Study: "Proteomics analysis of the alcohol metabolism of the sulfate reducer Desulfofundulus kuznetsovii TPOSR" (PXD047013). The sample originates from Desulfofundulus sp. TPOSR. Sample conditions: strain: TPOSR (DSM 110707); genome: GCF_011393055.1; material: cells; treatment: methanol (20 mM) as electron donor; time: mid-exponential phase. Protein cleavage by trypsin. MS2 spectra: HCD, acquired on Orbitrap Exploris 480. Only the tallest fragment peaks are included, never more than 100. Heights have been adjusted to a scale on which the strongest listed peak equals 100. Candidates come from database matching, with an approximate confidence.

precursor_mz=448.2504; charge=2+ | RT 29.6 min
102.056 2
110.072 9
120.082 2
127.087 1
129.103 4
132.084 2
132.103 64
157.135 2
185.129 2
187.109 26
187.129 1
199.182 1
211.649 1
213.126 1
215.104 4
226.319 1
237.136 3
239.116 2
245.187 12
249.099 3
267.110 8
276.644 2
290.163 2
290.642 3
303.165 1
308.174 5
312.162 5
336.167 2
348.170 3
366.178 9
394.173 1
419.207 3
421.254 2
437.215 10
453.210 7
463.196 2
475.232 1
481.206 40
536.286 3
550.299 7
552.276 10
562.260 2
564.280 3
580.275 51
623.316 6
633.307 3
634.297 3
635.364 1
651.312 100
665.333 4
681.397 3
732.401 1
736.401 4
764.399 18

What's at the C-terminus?
Leucine or isoleucine, L/I.

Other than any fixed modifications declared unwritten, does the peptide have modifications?
Modifications to report: none.

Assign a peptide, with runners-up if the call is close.
1. DVEHVALL	95%

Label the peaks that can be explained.
y1 = 132.103 | y2 = 245.187 | y6 = 681.397 | b2 = 215.104 | b4 = 481.206 | b5 = 580.275 | b5²⁺ = 290.642 | b6 = 651.312 | b7 = 764.399 | b4-H2O = 463.196 | b5-H2O = 562.260 | b6-H2O = 633.307 | a2 = 187.109 | a4 = 453.210 | a5 = 552.276 | a6 = 623.316 | a7 = 736.401 | int AL-CO = 157.135 | int AL = 185.129 | int HV = 237.136 | int EH-CO = 239.116 | int EH-H2O = 249.099 | int EH = 267.110 | int HVA = 308.174 | int VEH-H2O = 348.170 | int VEH = 366.178 | int EHVA = 437.215 | imm E = 102.056 | imm H = 110.072

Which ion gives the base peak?
The ion b6 gives the peak at m/z 651.312; it corresponds to the first 6 residues (DVEHVA), charge 1+.